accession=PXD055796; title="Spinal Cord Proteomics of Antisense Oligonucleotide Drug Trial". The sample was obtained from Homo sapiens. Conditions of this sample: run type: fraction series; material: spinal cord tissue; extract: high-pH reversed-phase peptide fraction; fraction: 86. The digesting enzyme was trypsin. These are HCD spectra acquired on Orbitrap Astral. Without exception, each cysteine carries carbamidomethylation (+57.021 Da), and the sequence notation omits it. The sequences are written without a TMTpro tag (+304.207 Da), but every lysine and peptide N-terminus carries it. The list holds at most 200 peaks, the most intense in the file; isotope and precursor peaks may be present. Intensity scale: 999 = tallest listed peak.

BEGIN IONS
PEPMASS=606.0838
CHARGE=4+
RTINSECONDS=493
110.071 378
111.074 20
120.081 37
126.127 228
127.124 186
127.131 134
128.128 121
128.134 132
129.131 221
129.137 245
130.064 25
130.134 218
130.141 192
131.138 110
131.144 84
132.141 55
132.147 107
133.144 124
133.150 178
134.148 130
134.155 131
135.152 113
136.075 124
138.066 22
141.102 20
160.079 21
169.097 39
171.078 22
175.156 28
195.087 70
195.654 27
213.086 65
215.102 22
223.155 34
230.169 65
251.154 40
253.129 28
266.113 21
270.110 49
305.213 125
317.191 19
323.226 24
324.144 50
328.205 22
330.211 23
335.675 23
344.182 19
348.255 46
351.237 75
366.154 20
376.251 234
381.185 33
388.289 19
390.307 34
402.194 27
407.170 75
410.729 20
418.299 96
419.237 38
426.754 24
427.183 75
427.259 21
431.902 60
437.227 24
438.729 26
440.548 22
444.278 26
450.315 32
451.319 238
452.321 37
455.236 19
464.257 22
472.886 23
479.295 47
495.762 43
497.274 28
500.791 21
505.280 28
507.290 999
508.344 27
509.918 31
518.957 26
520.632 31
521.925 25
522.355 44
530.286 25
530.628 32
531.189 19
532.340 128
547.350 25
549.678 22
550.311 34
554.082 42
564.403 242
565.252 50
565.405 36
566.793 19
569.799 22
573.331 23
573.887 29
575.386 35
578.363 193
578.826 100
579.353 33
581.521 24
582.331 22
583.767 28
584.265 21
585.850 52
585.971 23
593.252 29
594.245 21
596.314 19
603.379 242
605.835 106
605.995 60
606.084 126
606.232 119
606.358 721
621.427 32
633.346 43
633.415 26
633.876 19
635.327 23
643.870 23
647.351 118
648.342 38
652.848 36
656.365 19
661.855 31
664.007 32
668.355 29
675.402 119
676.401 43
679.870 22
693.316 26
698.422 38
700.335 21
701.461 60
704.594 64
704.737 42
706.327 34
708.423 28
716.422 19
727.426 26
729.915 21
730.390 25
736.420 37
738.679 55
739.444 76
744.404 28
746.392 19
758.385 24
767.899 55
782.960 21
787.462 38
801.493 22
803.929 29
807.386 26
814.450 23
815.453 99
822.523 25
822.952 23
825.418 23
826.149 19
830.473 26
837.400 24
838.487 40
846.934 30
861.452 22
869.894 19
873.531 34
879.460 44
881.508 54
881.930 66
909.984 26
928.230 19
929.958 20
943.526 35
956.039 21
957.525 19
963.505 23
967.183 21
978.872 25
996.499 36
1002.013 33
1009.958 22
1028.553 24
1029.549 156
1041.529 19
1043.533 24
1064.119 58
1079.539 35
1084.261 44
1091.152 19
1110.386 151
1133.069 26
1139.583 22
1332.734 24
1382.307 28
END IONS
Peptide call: INAPDVDVHGPDWHLK
ID confidence: 0.99
PTMs: only the fixed ones
Elemental formula: C98[13C]14H171N25[15N]4O30
Calculated mass: 2420.3098 Da
Error: -1.5 ppm
Matched intensity: 44%
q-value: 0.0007
Source protein: Neuroblast differentiation-associated protein AHNAK (AHNAK, Q09666)
Protein positions: 3586-3601
Protein's organism: Homo sapiens
Termini: one end was not made by the enzyme
Order taken from the database: V6-D7, P11-D12
Marked peaks: 451.319 y1+, 564.403 y2+, 701.461 y3+, 351.237 y3++, 444.278 y4++, 550.311 y6++, 578.826 y7++, 647.351 y8++, 431.902 y8+++, 803.929 y11++, 861.452 y12++, 909.984 y13++, 418.299 b1+, 532.340 b2+, 603.379 b3+, 815.453 b5+, 1029.549 b7+, 633.346 b9++, 661.855 b10++, 767.899 b12++, 652.848 b10-H2O++, 390.307 a1+, 575.386 a3+, 787.462 a5+, 606.084 parent++++, 270.110 internal-GPD, 427.183 internal-PDVD, 437.227 internal-WHL, 110.071 imm. H, 305.213 whole tag, 126.127 tag reporter, 127.124 tag reporter, 127.131 tag reporter, 128.128 tag reporter, 128.134 tag reporter, 129.131 tag reporter, 129.137 tag reporter, 130.134 tag reporter, 130.141 tag reporter, 131.138 tag reporter, 131.144 tag reporter, 132.141 tag reporter, 132.147 tag reporter, 133.144 tag reporter, 133.150 tag reporter, 134.148 tag reporter, 134.155 tag reporter, 135.152 tag reporter, 111.074 imm. H 13C, 452.321 y1+ 13C, 565.405 y2+ 13C